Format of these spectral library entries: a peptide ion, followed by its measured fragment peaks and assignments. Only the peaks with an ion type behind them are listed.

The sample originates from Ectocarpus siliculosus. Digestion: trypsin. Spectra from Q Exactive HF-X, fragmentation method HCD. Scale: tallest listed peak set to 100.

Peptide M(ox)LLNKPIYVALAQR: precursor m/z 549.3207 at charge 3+
136.076: 78 immonium Y
175.119: 29 y1
233.132: 58 a2
261.127: 26 b2
374.212: 59 b3
487.299: 59 y4
558.336: 100 y5
657.405: 48 y6
820.467: 30 y7
826.487: 11 b7
1030.605: 32 y9
Confidence: 0.99

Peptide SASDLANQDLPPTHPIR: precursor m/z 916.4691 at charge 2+
131.081: 3 a2
159.077: 8 b2
175.119: 13 y1
316.150: 4 int. SDL
343.125: 8 b4-18
358.136: 5 int. NQD
361.135: 14 b4
385.256: 34 y3
387.190: 2 int. ASDL
433.221: 3 int. PPTH
446.225: 7 a5
456.210: 9 b5-18
474.220: 9 b5
522.316: 10 y4
527.246: 8 b6-18
545.257: 8 b6
642.274: 5 b7-17
659.299: 3 b7
720.415: 19 y6
770.336: 3 b8-17
787.360: 3 b8
800.445: 3 y7-17
817.468: 100 y7
837.428: 3 y15^2
884.367: 3 b9-18
902.383: 9 b9
907.472: 4 p-18^2
907.956: 10 p-17^2
930.553: 26 y8
997.456: 3 b10-18
998.451: 4 b10-17
1015.476: 4 b10
1045.579: 19 y9
1156.604: 2 y10-17
1173.640: 11 y10
1287.681: 18 y11
1341.683: 2 y12-17
1358.718: 16 y12
1447.694: 3 b14
Confidence: 0.99

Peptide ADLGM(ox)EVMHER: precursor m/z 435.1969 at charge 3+
102.055: 23 immonium E
110.072: 47 immonium H
158.092: 15 y1-17
159.077: 74 a2
175.119: 100 y1
187.072: 60 b2
304.162: 33 y2
334.106: 28 int. GM(ox)E
391.684: 17 y6-18^2
441.220: 59 y3
470.719: 76 y8-64^2
474.208: 29 y7^2
502.718: 72 y8^2
527.259: 28 y9-64^2
559.258: 18 y9^2
572.259: 87 y4
671.330: 52 y5
800.372: 60 y6
Confidence: 0.99

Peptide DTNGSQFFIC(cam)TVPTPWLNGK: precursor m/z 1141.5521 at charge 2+
159.092: 6 immonium W
186.123: 13 y2-18
204.133: 8 y2
262.085: 21 int. C(cam)T
318.177: 18 y3
375.168: 6 int. IC(cam)T
388.146: 10 b4
431.263: 12 y4
511.266: 6 int. PWLN
585.226: 6 b6-18
595.319: 6 int. PTPWL
697.370: 8 y6-17
714.393: 67 y6
732.303: 8 b7-18
733.281: 9 b7-17
750.299: 12 b7
879.376: 10 b8-18
880.345: 9 b8-17
894.488: 9 y8-18
895.463: 15 y8-17
897.364: 10 b8
912.493: 100 y8
992.440: 7 b9-18
993.433: 7 b9-17
1010.450: 9 b9
1011.575: 13 y9
1112.615: 9 y10
1255.597: 7 y11-17
1271.538: 6 b11
1272.639: 32 y11
1385.727: 18 y12
1532.789: 19 y13
1679.841: 10 y14
Confidence: 0.99